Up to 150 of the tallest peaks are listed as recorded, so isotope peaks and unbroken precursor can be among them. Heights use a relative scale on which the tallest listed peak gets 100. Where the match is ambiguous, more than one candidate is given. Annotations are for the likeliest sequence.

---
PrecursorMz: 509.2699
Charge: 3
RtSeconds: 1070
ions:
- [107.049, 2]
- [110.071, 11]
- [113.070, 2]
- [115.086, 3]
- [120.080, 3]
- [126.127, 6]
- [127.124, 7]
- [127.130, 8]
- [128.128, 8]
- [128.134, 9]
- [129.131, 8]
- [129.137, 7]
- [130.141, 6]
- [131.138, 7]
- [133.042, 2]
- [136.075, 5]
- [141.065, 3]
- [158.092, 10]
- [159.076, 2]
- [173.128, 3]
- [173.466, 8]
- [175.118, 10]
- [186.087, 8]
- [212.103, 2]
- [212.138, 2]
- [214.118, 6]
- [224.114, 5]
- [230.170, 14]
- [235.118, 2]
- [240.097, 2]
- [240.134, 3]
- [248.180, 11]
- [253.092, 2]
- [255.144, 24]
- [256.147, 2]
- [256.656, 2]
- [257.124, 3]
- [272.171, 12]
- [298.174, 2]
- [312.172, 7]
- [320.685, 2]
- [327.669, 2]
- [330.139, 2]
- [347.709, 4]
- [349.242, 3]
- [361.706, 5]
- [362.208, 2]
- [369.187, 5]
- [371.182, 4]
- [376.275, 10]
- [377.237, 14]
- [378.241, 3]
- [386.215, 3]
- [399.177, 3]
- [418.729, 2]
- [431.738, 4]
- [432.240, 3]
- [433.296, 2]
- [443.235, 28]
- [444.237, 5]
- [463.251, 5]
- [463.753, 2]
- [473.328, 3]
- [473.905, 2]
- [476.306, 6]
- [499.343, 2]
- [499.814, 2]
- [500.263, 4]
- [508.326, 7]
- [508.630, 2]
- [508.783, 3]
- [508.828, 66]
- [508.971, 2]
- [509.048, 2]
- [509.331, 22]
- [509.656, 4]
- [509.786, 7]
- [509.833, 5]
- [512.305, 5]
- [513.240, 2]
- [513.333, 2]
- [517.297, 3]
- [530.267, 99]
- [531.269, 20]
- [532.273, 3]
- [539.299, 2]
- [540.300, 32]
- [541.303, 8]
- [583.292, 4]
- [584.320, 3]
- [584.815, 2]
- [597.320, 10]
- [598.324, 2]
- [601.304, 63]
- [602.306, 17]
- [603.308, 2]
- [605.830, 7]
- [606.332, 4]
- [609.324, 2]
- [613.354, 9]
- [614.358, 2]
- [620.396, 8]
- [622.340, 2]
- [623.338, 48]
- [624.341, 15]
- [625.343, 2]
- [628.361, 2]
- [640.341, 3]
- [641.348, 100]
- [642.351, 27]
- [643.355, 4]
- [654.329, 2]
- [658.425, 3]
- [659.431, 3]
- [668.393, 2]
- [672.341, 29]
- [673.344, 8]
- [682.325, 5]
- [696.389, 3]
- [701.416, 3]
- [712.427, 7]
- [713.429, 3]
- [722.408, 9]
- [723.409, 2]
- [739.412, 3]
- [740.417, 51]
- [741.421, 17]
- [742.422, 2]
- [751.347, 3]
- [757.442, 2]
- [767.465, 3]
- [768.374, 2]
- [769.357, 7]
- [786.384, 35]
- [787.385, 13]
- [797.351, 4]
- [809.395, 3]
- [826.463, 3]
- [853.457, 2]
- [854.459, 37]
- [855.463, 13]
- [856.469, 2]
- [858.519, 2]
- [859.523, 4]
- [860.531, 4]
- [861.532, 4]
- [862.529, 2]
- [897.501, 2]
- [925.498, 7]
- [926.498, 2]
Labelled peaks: [(175.118, "y1 +R"), (272.171, "y2 +P"), (386.215, "y3 +N"), (443.235, "y4 +G"), (530.267, "y5 +S"), (601.304, "y6 +A"), (672.341, "y7 +A"), (786.384, "y8 +N"), (377.237, "b1 +[TMT6plex]-F"), (540.300, "b2 +Y"), (641.348, "b3 +T"), (740.417, "b4 +V"), (854.459, "b5 +N"), (925.498, "b6 +A"), (158.092, "y1-NH3"), (255.144, "y2-NH3"), (369.187, "y3-NH3"), (513.240, "y5-NH3"), (257.124, "y5-NH3++"), (583.292, "y6-H2O"), (654.329, "y7-H2O"), (327.669, "y7-H2O++"), (768.374, "y8-H2O"), (769.357, "y8-NH3"), (623.338, "b3-H2O"), (722.408, "b4-H2O"), (349.242, "a1"), (512.305, "a2"), (613.354, "a3"), (826.463, "a5"), (897.501, "a6"), (141.065, "AS-H2O internal"), (159.076, "AS internal"), (186.087, "NA internal"), (212.103, "NP internal"), (214.118, "VN internal"), (330.139, "ASGN internal"), (120.080, "F immonium"), (136.075, "Y immonium"), (230.170, "cleaved tag"), (126.127, "tag reporter"), (127.124, "tag reporter"), (127.130, "tag reporter"), (128.128, "tag reporter"), (128.134, "tag reporter"), (129.131, "tag reporter"), (129.137, "tag reporter"), (130.141, "tag reporter"), (131.138, "tag reporter"), (256.147, "y2-NH3 M+1"), (378.241, "b1 M+1"), (444.237, "y4 M+1"), (531.269, "y5 M+1"), (532.273, "y5 M+2"), (541.303, "b2 M+1"), (602.306, "y6 M+1"), (603.308, "y6 M+2"), (614.358, "a3 M+1"), (624.341, "b3-H2O M+1"), (625.343, "b3-H2O M+2"), (642.351, "b3 M+1"), (643.355, "b3 M+2"), (673.344, "y7 M+1"), (723.409, "b4-H2O M+1"), (741.421, "b4 M+1"), (742.422, "b4 M+2"), (787.385, "y8 M+1"), (855.463, "b5 M+1"), (856.469, "b5 M+2"), (926.498, "b6 M+1")]
Possible identities:
1. [TMT6plex]-FYTVNAASGNPR [0.99]
Modifications: a TMT 6/10/11-plex tag on the N-terminus | Error: -0.6 ppm | Explained intensity: 72% | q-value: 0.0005 | Protein match: ubiquitinyl hydrolase 1 (CTHT_0061210, G0SF90) | Position in protein: 932-943 | Observed mass: 1524.788 Da | Order taken from the database: none

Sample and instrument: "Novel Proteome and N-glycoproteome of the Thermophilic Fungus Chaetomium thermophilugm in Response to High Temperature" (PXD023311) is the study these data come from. The origin of the sample is Thermochaetoides thermophila. Protease: trypsin. The instrument in this experiment was Q Exactive Plus; ions were fragmented by HCD.